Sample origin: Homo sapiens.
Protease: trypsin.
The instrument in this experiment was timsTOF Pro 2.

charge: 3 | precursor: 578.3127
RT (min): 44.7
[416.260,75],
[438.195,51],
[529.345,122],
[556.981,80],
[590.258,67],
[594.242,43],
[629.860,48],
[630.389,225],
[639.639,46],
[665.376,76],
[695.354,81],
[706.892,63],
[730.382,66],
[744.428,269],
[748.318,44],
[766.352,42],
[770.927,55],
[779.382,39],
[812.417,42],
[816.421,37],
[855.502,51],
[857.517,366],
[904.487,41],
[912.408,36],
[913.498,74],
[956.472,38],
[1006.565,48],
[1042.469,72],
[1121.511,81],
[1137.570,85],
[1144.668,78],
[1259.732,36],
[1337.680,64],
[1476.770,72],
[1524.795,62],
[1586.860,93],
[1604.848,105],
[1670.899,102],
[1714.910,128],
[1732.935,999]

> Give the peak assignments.
y3: 416.260
y4: 529.345
p-CH4SO^3: 556.981
b5: 590.258
y11^2: 629.860
y5: 630.389
y12^2: 665.376
b13-H2O^2: 706.892
y13-NH3^2: 730.382
y6: 744.428
b7: 748.318
y7: 857.517
y13: 1476.770
y14: 1604.848
p: 1732.935

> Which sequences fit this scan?
KQM(ox)ADTGKLNTLLQR 99%

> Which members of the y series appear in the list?
y3, y4, y5, y6, y7, y11, y12, y13 and y14.

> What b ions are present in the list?
b5 and b7.

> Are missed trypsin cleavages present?
The sequence shows 2: after K1 and K8.